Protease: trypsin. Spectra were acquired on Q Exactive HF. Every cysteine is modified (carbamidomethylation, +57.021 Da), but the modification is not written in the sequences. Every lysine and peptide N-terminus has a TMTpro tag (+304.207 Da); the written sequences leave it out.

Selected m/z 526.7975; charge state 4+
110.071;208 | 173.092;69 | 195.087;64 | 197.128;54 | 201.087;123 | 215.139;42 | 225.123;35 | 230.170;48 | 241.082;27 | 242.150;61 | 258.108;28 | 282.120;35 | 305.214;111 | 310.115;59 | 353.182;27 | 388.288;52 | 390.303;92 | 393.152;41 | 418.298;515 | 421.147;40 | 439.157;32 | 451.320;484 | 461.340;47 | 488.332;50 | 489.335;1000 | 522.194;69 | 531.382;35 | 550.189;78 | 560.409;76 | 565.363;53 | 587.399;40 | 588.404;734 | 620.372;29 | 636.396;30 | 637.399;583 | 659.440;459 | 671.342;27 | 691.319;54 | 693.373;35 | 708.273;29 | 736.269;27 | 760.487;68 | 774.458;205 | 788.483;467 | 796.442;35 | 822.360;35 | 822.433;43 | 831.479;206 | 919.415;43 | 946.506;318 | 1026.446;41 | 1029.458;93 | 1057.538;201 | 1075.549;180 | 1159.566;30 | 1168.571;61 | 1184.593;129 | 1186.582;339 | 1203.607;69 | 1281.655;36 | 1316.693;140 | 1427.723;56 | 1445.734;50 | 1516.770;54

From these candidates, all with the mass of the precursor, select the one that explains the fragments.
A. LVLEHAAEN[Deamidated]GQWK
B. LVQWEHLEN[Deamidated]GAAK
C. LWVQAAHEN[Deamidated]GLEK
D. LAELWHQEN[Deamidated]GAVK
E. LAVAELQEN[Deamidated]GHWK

Candidate E. The matched b and y ions number 3 for A, 2 for B, 2 for C, 3 for D and 15 for E.

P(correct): 0.99
Peak identities: 110.071: immonium H, 173.092: int(AE-CO), 195.087: int(GH), 201.087: int(AE), 242.150: int(LQ), 258.108: int(QE), 305.214: cleaved tag, 310.115: int(N[Deamidated]GH), 390.303: a1, 418.298: b1, 439.157: int(EN[Deamidated]GH), 451.320: y1, 461.340: a2, 489.335: b2, 560.409: a3, 588.404: b3, 620.372: y2-NH3, 637.399: y2, 659.440: b4, 760.487: a5, 774.458: y3, 788.483: b5, 831.479: y4, 946.506: y5, 1057.538: y6-H2O, 1075.549: y6, 1186.582: y7-NH3, 1203.607: y7, 1316.693: y8, 1427.723: y9-H2O, 1445.734: y9, 1516.770: y10